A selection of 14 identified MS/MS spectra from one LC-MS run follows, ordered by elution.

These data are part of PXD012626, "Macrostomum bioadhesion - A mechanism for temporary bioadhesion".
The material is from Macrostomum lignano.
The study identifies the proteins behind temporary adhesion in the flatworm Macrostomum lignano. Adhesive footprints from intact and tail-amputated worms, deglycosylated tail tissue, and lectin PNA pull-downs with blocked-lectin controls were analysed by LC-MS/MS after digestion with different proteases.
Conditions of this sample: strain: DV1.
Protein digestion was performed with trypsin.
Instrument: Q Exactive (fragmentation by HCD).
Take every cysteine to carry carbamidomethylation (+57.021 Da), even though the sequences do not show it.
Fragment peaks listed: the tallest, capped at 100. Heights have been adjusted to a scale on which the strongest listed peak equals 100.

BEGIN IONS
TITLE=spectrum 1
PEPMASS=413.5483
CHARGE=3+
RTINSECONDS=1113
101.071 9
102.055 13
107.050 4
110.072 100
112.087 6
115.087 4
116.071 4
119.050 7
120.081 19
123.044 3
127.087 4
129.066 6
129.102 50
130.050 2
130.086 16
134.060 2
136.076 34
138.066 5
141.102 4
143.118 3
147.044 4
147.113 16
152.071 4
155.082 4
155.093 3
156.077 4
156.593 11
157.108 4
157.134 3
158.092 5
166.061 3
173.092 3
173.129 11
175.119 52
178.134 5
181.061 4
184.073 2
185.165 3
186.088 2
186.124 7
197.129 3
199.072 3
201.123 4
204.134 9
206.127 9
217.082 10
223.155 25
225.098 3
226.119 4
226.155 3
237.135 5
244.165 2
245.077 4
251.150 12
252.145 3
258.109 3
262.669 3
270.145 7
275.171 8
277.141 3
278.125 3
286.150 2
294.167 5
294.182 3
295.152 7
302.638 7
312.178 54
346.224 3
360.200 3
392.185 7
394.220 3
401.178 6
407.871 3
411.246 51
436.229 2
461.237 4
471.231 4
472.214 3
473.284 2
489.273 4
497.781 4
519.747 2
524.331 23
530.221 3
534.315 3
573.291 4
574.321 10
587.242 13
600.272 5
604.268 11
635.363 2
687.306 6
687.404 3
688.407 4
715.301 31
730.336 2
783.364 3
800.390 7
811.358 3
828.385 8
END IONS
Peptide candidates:
  DEREGQLVHR [99%]
Labelled peaks: y1 175.12, y2 312.18, y2^2 156.59, y3 411.25, y3^2 206.13, y4 524.33, y4^2 262.67, y8^2 497.78, b2 245.08, b3 401.18, b4 530.22, b5 587.24, b6 715.30, b7 828.39, y1-H2O 157.11, y1-NH3 158.09, y2-H2O 294.17, y2-NH3 295.15, y3-NH3 394.22, y5-NH3 635.36, y8-NH3^2 489.27, b7-NH3 811.36, a2 217.08, a6 687.31, a7 800.39, precursor-NH3^3 407.87, int(GQ) 186.09, int(VH) 237.14, int(ER) 286.15, int(REGQ) 471.23, int(EREG) 472.21, imm(Q) 101.07, imm(E) 102.06, imm(H) 110.07, imm(R-NH3) 112.09

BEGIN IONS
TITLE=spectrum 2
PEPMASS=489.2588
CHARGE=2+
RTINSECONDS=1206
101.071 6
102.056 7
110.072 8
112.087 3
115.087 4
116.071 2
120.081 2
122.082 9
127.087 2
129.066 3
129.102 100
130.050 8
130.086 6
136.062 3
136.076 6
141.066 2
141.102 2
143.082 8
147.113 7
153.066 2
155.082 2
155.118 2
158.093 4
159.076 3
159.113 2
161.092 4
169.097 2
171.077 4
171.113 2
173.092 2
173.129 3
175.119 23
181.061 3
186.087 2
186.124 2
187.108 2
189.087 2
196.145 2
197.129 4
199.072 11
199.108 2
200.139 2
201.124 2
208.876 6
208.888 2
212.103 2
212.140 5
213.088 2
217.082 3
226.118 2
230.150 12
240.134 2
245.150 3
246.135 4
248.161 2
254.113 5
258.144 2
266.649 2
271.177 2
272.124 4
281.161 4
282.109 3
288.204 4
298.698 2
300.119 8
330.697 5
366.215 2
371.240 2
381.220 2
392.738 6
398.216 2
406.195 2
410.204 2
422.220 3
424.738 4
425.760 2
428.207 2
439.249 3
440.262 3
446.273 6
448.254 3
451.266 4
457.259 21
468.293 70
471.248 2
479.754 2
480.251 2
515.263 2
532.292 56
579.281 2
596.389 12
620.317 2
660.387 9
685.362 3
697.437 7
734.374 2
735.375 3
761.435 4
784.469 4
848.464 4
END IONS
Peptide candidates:
  [Acetyl]-SSTKPM[Oxidation]LR [99%]
Labelled peaks: y1 175.12, y2 288.20, y4 532.29, y4^2 266.65, y5 660.39, y5^2 330.70, y6 761.44, y6^2 381.22, y7 848.46, y7^2 424.74, b1 130.05, b2 217.08, y1-NH3 158.09, y2-NH3 271.18, y3-CH4SO 371.24, y4-CH4SO 468.29, y4-NH3 515.26, y5-CH4SO 596.39, y5-CH4SO^2 298.70, y6-CH4SO 697.44, y7-CH4SO 784.47, y7-CH4SO^2 392.74, b2-H2O 199.07, b3-H2O 300.12, a1 102.06, a2 189.09, precursor-CH4SO^2 457.26, precursor-H2O^2 480.25, imm(R-NH3) 112.09

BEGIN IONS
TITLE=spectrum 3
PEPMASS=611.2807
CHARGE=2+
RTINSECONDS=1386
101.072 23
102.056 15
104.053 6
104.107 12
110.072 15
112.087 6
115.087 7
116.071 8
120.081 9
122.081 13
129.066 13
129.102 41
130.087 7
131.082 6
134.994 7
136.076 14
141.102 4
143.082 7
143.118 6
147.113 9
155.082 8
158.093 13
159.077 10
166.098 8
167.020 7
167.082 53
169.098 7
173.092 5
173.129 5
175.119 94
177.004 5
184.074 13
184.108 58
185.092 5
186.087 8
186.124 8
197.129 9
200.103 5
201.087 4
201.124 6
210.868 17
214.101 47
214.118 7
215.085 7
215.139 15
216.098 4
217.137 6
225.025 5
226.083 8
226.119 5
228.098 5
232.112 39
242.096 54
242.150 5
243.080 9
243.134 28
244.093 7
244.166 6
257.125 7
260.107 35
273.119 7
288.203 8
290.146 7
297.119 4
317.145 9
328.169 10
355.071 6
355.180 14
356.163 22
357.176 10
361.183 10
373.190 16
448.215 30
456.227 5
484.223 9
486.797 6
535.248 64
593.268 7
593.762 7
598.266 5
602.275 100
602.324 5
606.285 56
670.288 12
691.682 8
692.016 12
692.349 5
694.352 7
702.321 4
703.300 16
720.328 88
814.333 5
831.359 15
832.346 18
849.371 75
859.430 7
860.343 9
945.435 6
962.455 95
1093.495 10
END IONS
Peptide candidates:
  QMLENASSADR [99%]
Labelled peaks: y1 175.12, y2 290.15, y3 361.18, y4 448.22, y5 535.25, y6 606.29, y7 720.33, y8 849.37, y9 962.46, y10 1093.50, b2 260.11, b3 373.19, y1-NH3 158.09, y2-NH3 273.12, y7-H2O 702.32, y7-NH3 703.30, y8-H2O 831.36, y8-NH3 832.35, y9-NH3 945.44, b2-H2O 242.10, b2-NH3 243.08, b3-H2O 355.18, b3-NH3 356.16, b4-H2O 484.22, b5-H2O 598.27, b6-NH3 670.29, a1 101.07, a2 232.11, precursor-H2O^2 602.28, int(AS-CO) 131.08, int(AS) 159.08, int(NA) 186.09, int(LE-CO) 215.14, int(EN-CO) 216.10, int(EN-H2O) 226.08, int(LE) 243.13, int(EN) 244.09, int(ASSA) 317.15, int(LEN) 357.18, imm(E) 102.06, imm(M) 104.05, imm(R-NH3) 112.09

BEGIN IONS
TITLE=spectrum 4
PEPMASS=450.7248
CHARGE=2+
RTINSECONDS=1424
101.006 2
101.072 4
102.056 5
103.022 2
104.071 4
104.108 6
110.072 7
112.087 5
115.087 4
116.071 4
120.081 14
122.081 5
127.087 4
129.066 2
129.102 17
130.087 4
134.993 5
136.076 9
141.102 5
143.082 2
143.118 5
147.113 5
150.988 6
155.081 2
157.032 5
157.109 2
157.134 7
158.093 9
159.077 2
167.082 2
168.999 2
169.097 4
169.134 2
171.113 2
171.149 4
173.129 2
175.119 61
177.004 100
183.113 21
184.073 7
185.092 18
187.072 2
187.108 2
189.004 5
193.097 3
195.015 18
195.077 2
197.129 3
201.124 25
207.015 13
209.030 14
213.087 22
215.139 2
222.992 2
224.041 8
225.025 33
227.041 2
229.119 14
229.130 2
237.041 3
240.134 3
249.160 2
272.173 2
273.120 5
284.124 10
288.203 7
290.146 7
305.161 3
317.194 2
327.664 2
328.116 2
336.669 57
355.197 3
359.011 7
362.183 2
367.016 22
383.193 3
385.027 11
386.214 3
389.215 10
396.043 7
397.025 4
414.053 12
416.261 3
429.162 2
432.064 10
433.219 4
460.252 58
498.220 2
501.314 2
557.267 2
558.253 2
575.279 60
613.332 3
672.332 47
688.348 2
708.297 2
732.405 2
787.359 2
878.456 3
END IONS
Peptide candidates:
  LDPDAVDR [99%]
Labelled peaks: y1 175.12, y2 290.15, y3 389.22, y4 460.25, y5 575.28, y6 672.33, y6^2 336.67, y7 787.36, b2 229.12, y1-H2O 157.11, y1-NH3 158.09, y2-NH3 273.12, y5-H2O 557.27, y5-NH3 558.25, y6-H2O^2 327.66, a2 201.12, int(PDA) 284.12, int(DPD) 328.12, int(PDAV) 383.19, int(PDAVD) 498.22, imm(R-NH3) 112.09

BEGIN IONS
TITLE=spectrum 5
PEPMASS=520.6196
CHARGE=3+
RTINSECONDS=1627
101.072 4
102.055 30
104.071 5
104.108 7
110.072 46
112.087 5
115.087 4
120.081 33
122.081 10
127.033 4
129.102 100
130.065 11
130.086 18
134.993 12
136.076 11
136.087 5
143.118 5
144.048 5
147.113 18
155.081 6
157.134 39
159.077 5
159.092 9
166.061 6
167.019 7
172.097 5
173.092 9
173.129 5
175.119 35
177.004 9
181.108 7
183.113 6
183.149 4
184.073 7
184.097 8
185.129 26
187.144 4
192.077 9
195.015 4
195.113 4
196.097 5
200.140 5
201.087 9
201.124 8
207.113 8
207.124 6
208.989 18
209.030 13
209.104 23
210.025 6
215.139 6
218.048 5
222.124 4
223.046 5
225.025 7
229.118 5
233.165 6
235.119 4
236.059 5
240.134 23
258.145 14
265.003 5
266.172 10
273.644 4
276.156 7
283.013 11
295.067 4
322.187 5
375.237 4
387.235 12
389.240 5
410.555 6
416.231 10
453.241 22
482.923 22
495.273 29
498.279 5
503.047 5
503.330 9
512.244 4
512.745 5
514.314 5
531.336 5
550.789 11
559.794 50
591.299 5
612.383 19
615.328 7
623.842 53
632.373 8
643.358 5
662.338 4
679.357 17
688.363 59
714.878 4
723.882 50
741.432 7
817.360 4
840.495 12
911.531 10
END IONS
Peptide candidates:
  LAEKESELESLRR [99%]
Labelled peaks: y1 175.12, y4 531.34, y4^2 266.17, y6^2 387.24, y8^2 495.27, y9^2 559.79, y10^2 623.84, y10^3 416.23, y11^2 688.36, y12^2 723.88, y12^3 482.92, b2 185.13, y4-NH3 514.31, y5-NH3 643.36, y9-H2O^2 550.79, y11-H2O^2 679.36, y12-H2O^2 714.88, a2 157.13, imm(E) 102.06, imm(R-NH3) 112.09

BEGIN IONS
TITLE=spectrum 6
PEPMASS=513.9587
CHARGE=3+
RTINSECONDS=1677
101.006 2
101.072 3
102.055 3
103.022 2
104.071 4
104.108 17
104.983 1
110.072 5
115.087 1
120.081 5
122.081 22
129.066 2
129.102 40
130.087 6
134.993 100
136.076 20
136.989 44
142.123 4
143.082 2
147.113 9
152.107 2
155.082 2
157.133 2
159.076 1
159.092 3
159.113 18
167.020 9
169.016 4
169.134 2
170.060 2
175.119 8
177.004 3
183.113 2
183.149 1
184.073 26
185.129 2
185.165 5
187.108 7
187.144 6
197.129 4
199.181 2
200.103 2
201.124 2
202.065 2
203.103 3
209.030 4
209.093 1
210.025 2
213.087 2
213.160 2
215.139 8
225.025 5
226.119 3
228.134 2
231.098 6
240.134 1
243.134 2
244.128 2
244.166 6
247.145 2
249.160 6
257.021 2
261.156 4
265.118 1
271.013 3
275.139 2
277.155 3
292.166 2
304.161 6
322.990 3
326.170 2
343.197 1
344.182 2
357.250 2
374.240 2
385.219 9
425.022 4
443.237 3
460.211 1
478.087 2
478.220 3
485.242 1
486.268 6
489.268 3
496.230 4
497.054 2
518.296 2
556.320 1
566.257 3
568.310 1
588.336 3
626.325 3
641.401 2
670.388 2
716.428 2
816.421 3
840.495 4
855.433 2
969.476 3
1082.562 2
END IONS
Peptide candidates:
  KYIAANYKVDINK [90%]
Labelled peaks: y1 147.11, y2 261.16, y3 374.24, y4 489.27, y5 588.34, y6 716.43, y10^2 568.31, b2 292.17, y1-H2O 129.10, y1-NH3 130.09, y2-NH3 244.13, b2-NH3 275.14, imm(Y) 136.08

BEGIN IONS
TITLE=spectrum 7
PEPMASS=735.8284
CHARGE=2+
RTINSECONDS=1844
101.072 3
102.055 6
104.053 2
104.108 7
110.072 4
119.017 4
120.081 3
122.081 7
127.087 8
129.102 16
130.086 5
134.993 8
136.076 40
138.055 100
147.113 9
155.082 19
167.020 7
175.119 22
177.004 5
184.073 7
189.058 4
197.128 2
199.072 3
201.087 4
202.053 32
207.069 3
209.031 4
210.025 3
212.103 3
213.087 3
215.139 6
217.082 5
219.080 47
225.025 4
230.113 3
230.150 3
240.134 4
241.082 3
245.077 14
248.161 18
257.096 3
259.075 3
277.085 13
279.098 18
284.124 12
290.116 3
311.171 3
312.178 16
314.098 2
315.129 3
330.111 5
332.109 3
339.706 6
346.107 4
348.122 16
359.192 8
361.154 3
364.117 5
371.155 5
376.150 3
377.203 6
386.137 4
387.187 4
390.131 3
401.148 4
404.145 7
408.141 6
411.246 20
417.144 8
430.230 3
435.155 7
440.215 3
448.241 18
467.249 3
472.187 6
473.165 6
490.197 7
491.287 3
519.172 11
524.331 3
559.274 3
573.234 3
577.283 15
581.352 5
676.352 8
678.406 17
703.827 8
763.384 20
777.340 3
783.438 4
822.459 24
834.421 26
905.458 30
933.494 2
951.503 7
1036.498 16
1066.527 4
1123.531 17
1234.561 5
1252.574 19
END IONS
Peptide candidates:
  AM[Oxidation]ESMAASVEAETK [99%]
Labelled peaks: y1 147.11, y2 248.16, y3 377.20, y4 448.24, y5 577.28, y6 676.35, y7 763.38, y8 834.42, y9 905.46, y10 1036.50, y11 1123.53, y12 1252.57, b2 219.08, b3 348.12, b4 435.16, y1-H2O 129.10, y1-NH3 130.09, y2-H2O 230.15, y3-H2O 359.19, y4-H2O 430.23, y5-H2O 559.27, y12-H2O 1234.56, b2-CH4SO 155.08, b3-CH4SO 284.12, b3-H2O 330.11, b4-CH4SO 371.16, b4-H2O 417.14, b6-CH4SO 573.23, precursor-CH4SO^2 703.83, int(AAS-H2O) 212.10, int(AAS) 230.11, int(SMA) 290.12, int(M[Oxidation]ES-H2O) 346.11, int(SMAA) 361.15, int(M[Oxidation]ES) 364.12, int(ASVE) 387.19, imm(E) 102.06, imm(M) 104.05

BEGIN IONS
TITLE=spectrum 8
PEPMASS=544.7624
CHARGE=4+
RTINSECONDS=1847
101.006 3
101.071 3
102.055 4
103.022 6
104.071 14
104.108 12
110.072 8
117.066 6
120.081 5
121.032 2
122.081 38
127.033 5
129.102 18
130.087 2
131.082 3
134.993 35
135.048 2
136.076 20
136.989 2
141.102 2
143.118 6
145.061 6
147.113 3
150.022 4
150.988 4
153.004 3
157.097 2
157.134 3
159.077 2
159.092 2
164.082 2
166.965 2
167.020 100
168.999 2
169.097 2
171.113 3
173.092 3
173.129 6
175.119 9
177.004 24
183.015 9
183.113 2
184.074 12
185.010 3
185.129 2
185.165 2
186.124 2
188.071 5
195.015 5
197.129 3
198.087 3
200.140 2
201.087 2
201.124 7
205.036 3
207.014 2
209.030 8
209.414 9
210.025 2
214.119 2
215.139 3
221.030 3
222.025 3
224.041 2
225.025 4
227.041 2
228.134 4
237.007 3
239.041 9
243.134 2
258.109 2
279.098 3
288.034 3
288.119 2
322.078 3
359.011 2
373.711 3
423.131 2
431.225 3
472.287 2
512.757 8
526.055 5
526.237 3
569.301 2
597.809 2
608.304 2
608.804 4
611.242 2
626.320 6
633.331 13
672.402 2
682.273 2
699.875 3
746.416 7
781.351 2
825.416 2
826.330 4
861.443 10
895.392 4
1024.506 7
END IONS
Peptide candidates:
  GSAGEHSEAVGGLYDISNKER [99%]
Labelled peaks: y1 175.12, y5 633.33, y6 746.42, y6^2 373.71, y7 861.44, y7^2 431.23, y8 1024.51, y8^2 512.76, y9^2 569.30, y10^2 597.81, y11^2 626.32, b2 145.06, b9 826.33, b3-H2O 198.09, a2 117.07, imm(E) 102.06, imm(H) 110.07, imm(Y) 136.08

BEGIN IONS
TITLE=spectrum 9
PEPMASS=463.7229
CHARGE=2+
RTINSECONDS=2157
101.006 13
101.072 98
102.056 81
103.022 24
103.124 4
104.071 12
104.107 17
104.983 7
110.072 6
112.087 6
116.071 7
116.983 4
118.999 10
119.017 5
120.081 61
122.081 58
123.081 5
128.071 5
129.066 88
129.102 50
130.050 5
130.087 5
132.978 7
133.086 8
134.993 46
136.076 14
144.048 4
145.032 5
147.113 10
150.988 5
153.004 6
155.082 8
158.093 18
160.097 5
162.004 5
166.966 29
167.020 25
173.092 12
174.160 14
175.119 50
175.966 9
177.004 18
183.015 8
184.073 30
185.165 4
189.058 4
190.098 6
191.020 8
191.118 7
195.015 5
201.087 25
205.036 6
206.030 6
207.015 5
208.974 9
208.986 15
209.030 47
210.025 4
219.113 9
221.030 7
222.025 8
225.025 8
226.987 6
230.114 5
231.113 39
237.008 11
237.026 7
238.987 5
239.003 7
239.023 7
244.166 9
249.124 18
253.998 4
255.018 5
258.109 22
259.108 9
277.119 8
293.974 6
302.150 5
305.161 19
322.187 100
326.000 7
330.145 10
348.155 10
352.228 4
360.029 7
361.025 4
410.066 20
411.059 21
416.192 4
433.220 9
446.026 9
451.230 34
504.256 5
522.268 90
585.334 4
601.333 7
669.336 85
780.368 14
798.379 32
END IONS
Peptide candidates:
  GAEFAEFR [99%]
Labelled peaks: y1 175.12, y2 322.19, y3 451.23, y4 522.27, y5 669.34, y6 798.38, b2 129.07, b3 258.11, y1-NH3 158.09, y2-NH3 305.16, y3-H2O 433.22, y4-H2O 504.26, y6-H2O 780.37, a2 101.07, a3 230.11, int(AE-CO) 173.09, int(FA-CO) 191.12, int(AE) 201.09, int(FA) 219.11, int(EF-CO) 249.12, int(EF-H2O) 259.11, int(EF) 277.12, int(AEF-H2O) 330.15, int(AEF) 348.16, imm(E) 102.06, imm(R-NH3) 112.09, imm(F) 120.08

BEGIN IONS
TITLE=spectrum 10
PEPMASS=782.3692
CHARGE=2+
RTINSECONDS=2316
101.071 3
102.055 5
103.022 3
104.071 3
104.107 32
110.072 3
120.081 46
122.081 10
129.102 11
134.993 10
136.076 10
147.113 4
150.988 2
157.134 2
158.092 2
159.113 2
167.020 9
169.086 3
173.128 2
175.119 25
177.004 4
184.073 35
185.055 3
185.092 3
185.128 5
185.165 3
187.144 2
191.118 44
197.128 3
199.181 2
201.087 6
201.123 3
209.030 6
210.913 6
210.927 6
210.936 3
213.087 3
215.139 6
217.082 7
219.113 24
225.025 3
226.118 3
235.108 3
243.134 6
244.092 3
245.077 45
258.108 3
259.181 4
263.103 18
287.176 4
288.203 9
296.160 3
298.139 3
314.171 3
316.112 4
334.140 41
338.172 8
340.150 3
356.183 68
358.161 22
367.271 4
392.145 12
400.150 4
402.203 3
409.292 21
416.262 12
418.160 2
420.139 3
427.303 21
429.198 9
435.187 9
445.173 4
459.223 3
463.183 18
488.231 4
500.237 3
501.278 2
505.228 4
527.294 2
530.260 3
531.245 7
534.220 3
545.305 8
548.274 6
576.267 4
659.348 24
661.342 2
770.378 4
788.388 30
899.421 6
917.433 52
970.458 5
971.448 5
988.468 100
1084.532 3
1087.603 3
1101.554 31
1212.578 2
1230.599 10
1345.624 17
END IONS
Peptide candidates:
  AFDELAEENEQLR [99%]
Labelled peaks: y1 175.12, y2 288.20, y3 416.26, y4 545.31, y5 659.35, y6 788.39, y7 917.43, y7^2 459.22, y8 988.47, y9 1101.55, y10 1230.60, y11 1345.62, b2 219.11, b3 334.14, b4 463.18, b5 576.27, y1-NH3 158.09, y4-H2O 527.29, y6-H2O 770.38, y7-H2O 899.42, y8-H2O 970.46, y8-NH3 971.45, y9-NH3 1084.53, y10-H2O 1212.58, b4-H2O 445.17, a2 191.12, a4 435.19, a5 548.27, int(LA-CO) 157.13, int(LA) 185.13, int(AE) 201.09, int(EL-CO) 215.14, int(DE-CO) 217.08, int(FD-CO) 235.11, int(EL) 243.13, int(EN) 244.09, int(DE) 245.08, int(EQ) 258.11, int(FD) 263.10, int(ELA-H2O) 296.16, int(ELA) 314.17, int(DEL-H2O) 340.15, int(DEL) 358.16, int(FDE) 392.15, int(DELA) 429.20, int(FDEL) 505.23, imm(Q) 101.07, imm(E) 102.06, imm(F) 120.08

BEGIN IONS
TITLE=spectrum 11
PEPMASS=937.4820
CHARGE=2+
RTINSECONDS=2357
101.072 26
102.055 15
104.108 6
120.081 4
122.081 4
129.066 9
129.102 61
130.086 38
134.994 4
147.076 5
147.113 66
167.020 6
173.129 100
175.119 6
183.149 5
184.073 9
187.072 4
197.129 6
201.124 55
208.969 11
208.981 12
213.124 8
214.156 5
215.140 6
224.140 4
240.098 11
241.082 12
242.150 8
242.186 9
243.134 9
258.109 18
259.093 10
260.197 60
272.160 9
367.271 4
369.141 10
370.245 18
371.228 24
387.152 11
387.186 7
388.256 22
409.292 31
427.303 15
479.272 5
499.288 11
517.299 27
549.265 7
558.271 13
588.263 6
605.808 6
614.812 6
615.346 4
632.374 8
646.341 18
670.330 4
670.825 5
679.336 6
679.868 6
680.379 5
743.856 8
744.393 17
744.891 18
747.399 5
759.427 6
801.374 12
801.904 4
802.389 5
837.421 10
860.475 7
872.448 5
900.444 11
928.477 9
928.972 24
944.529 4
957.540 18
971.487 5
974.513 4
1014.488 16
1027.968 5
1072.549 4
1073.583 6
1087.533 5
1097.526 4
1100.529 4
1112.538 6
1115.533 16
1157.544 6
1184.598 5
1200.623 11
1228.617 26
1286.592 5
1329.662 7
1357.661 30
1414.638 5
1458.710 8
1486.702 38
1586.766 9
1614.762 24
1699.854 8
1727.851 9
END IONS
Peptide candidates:
  SIADEERVNTLEEQLK [99%]
Labelled peaks: y1 147.11, y2 260.20, y3 388.26, y4 517.30, y5 646.34, y6 759.43, y7 860.48, y8 974.51, y9 1073.58, y10^2 615.35, y11^2 679.87, y12^2 744.39, y13^2 801.90, y14^2 837.42, b2 201.12, b3 272.16, b4 387.19, b7 801.37, b8 900.44, b9 1014.49, b10 1115.53, b10^2 558.27, b11 1228.62, b11^2 614.81, b12 1357.66, b12^2 679.34, b13 1486.70, b13^2 743.86, b14 1614.76, b15 1727.85, y1-H2O 129.10, y1-NH3 130.09, y2-H2O 242.19, y3-H2O 370.25, y3-NH3 371.23, y4-H2O 499.29, b10-H2O 1097.53, b10-H2O^2 549.27, b11-H2O^2 605.81, b12-H2O^2 670.33, b12-NH3^2 670.83, a2 173.13, a8 872.45, a10 1087.53, a11 1200.62, a12 1329.66, a13 1458.71, a14 1586.77, a15 1699.85, precursor-H2O^2 928.48, precursor-NH3^2 928.97, int(AD) 187.07, int(TL-H2O) 197.13, int(QL-CO) 214.16, int(TL) 215.14, int(EQ-H2O) 240.10, int(EE-H2O) 241.08, int(QL) 242.15, int(LE) 243.13, int(EQ) 258.11, int(EE) 259.09, int(EEQ-H2O) 369.14, int(EEQ) 387.15, imm(Q) 101.07, imm(E) 102.06, y12^2 13C 744.89

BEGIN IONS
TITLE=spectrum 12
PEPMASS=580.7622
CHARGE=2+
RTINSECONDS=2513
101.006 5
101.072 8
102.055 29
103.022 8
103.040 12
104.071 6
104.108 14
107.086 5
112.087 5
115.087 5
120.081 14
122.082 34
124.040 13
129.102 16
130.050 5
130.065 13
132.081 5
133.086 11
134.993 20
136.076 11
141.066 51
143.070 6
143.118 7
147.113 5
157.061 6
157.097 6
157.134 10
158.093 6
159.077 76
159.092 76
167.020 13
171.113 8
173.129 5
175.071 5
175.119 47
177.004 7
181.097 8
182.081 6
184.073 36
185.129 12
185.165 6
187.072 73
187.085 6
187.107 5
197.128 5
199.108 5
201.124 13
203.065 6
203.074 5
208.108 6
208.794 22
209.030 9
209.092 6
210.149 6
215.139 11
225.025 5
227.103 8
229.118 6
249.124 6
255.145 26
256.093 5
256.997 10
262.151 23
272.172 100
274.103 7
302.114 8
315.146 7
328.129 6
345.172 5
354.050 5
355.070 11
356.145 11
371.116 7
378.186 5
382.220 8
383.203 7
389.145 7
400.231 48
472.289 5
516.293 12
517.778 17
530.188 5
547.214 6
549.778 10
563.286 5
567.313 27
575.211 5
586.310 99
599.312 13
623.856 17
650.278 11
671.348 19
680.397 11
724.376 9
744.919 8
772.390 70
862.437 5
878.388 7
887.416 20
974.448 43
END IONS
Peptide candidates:
  GESDWWQPR [99%]
Labelled peaks: y1 175.12, y2 272.17, y3 400.23, y4 586.31, y5 772.39, y6 887.42, y7 974.45, b2 187.07, b3 274.10, b5 575.21, y1-NH3 158.09, y2-NH3 255.15, y3-H2O 382.22, y3-NH3 383.20, y5-NH3^2 378.19, b3-H2O 256.09, a2 159.08, a5 547.21, int(SD-CO) 175.07, int(SD) 203.07, int(DW) 302.11, int(WQ) 315.15, int(SDW) 389.15, imm(Q) 101.07, imm(E) 102.06, imm(R-NH3) 112.09, imm(W) 159.09

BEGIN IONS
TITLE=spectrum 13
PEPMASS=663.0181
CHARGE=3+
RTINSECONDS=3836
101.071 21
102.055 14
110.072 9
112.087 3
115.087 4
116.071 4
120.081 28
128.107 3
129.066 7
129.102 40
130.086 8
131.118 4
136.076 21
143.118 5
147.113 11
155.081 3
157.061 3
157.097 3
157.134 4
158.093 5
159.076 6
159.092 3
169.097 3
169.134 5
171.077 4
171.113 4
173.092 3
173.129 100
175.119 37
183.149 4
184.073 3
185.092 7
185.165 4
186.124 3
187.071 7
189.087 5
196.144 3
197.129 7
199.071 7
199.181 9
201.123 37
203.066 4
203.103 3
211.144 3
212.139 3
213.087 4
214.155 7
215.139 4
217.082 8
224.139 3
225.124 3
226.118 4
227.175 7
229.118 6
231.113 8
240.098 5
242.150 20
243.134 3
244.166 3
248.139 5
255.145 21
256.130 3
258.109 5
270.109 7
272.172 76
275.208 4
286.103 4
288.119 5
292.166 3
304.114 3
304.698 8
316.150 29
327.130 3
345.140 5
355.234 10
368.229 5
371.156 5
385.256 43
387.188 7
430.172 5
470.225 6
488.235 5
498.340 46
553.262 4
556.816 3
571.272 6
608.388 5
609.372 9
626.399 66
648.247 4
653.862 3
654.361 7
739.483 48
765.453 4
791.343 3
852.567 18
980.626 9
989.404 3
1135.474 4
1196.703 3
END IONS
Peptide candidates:
  SLDATTSDSEQLLQILPR [99%]
Labelled peaks: y1 175.12, y2 272.17, y3 385.26, y4 498.34, y5 626.40, y6 739.48, y7 852.57, y8 980.63, y10 1196.70, b2 201.12, b3 316.15, b4 387.19, b5 488.24, b8 791.34, b11 1135.47, y1-NH3 158.09, y2-NH3 255.15, y3-NH3 368.23, y5-NH3 609.37, b5-H2O 470.23, b6-H2O 571.27, b10-H2O 989.40, a2 173.13, int(AT-H2O) 155.08, int(DA-CO) 159.08, int(TS-H2O) 171.08, int(AT) 173.09, int(LP-CO) 183.15, int(TT-H2O) 185.09, int(DA) 187.07, int(TS) 189.09, int(SE-H2O) 199.07, int(LL-CO) 199.18, int(SD) 203.07, int(TT) 203.10, int(LP) 211.14, int(QL-CO) 214.16, int(SE) 217.08, int(LL) 227.18, int(LD) 229.12, int(EQ-H2O) 240.10, int(QL) 242.15, int(EQ) 258.11, int(DAT-H2O) 270.11, int(TSD-H2O) 286.10, int(DAT) 288.12, int(TSD) 304.11, int(SEQ-H2O) 327.13, int(SEQ) 345.14, int(QLL) 355.23, imm(Q) 101.07, imm(E) 102.06, imm(R-NH3) 112.09

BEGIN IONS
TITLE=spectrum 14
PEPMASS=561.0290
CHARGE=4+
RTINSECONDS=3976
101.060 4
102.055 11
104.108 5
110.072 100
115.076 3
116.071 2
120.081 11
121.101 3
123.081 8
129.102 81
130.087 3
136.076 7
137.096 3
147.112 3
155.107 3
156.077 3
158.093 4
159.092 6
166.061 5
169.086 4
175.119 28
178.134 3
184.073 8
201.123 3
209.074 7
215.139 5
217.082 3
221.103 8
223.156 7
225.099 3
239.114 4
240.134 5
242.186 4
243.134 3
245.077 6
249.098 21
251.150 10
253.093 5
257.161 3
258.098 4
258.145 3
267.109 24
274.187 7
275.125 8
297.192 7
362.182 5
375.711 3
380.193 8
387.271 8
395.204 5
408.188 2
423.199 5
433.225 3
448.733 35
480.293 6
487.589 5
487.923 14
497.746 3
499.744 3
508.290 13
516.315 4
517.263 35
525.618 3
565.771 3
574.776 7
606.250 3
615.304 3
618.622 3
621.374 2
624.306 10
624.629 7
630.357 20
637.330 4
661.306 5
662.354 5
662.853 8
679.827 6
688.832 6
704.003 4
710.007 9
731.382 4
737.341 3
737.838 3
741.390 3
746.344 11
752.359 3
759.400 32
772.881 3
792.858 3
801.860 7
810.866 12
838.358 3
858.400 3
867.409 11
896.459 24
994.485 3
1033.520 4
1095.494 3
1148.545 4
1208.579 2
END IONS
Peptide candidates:
  LKEHLEDEVDHHENEIVR [99%]
Labelled peaks: y1 175.12, y2 274.19, y3 387.27, y4 516.32, y5 630.36, y6 759.40, y7 896.46, y7^2 448.73, y8 1033.52, y8^2 517.26, y9 1148.55, y9^2 574.78, y10^2 624.31, y11^2 688.83, y12^2 746.34, y13^2 810.87, y14^2 867.41, y17^3 710.01, b2 242.19, b4 508.29, b5 621.37, b6^2 375.71, b7^2 433.23, b8 994.49, b8^2 497.75, b10 1208.58, y1-NH3 158.09, y2-NH3 257.16, y6-H2O 741.39, y9-H2O^2 565.77, y10-H2O^2 615.30, y11-H2O^2 679.83, y12-H2O^2 737.34, y12-NH3^2 737.84, y13-H2O^2 801.86, y14-H2O^2 858.40, a4 480.29, int(LE-CO) 215.14, int(ED-CO) 217.08, int(HL-CO) 223.16, int(DH-CO) 225.10, int(EH-CO) 239.11, int(KE-H2O) 240.13, int(LE) 243.13, int(ED) 245.08, int(EH-H2O) 249.10, int(HL) 251.15, int(DH) 253.09, int(KE) 258.15, int(EH) 267.11, int(HH) 275.13, int(EHL-H2O) 362.18, int(EHL) 380.19, int(KEH) 395.20, imm(E) 102.06, imm(H) 110.07